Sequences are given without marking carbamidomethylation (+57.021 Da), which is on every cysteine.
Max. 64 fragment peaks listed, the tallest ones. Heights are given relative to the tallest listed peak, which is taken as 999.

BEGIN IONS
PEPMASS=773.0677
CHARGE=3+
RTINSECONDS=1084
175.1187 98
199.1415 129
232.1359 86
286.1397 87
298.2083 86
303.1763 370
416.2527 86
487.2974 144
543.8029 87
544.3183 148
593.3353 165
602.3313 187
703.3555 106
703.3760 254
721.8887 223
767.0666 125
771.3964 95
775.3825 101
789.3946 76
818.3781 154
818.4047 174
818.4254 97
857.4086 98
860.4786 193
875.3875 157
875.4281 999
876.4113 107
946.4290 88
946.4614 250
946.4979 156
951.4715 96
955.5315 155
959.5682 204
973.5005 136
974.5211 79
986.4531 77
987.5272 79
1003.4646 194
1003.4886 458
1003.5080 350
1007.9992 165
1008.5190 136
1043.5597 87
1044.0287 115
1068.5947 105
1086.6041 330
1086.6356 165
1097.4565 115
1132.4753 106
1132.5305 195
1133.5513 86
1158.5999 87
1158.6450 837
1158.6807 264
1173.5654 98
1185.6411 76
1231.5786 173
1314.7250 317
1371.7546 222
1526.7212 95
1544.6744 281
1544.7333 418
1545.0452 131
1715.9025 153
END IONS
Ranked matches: {"VVVTKDETTIVEGAGDTDAIAGR": 0.99}
Modified residues: none
Molecular formula: C97H165N27O38
Theoretical neutral mass: 2316.1809 Da
Mass error: +0.2 ppm
Intensity explained: 50%
Cleavages seen: 15 of 22
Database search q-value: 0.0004
Precursor neutral mass: 2316.181 Da
Stretches of unproven order: T4-I10
Annotation:
175.1187	y_1
199.1415	b_2
232.1359	y_2
286.1397	internal-VEG
298.2083	b_3
303.1763	y_3
487.2974	y_5
543.8029	b_10^2
593.3353	b_11^2
602.3313	y_6
703.3760	y_7
721.8887	b_14^2
767.0666	precursor-H2O^3
818.4047	y_8
857.4086	y_9-H2O
875.4281	y_9
946.4614	y_10
951.4715	b_19^2
986.4531	y_11-NH3
1003.4886	y_11
1007.9992	b_20^2
1068.5947	b_10-H2O
1086.6041	b_10
1132.5305	y_12
1231.5786	y_13
1314.7250	b_12
1371.7546	b_13
1715.9025	b_17

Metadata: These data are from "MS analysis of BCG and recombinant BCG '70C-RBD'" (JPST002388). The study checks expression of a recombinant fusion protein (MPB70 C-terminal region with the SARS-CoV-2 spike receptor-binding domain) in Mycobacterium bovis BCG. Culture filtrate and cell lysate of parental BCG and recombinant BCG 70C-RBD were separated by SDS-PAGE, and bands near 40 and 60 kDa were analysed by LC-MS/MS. Conditions of this sample: organism: Mycobacterium bovis BCG; medium: Sauton medium; extract: SDS-PAGE gel band, in-gel trypsin digest. Peptides were produced with trypsin as the protease. Data were collected on TripleTOF 5600.